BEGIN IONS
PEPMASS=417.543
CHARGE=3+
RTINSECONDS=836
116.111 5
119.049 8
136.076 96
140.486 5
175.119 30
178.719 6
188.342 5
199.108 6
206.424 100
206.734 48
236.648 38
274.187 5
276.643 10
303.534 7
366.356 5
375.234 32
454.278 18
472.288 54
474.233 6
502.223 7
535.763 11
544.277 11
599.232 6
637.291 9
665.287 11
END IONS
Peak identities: y1 175.119, y2 274.187, y3 375.234, y4 472.288, y4++ 236.648, y9++ 544.277, b5 665.287, y4-H2O 454.278, y9-NH3++ 535.763, a5 637.291, int. PT 199.108, int. SREE 502.223, imm Y 136.076
Proposed peptide: YSREENPTVR
Probability correct: 0.99
Calculated monoisotopic mass: 1249.6051 Da
Intensity explained: 61%
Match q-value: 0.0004
Taxon: Pyrococcus furiosus
Stretches of unproven order: S2-E5

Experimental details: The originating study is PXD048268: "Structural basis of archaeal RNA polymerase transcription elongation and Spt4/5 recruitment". The sample was sourced from Pyrococcus furiosus. Sample details: strain: HisOnly; material: His-tag affinity eluate from cell lysate; genotype: plasmid expressing 6xHis-tag only; treatment: pulldown bait: His-tag only (control); time: 12 hours growth; medium: half-strength SME with yeast extract, peptone, pyruvate; setting: 95 °C, anaerobic. Peptides were generated by digestion with trypsin. Measurements were performed with Q Exactive HF as the instrument.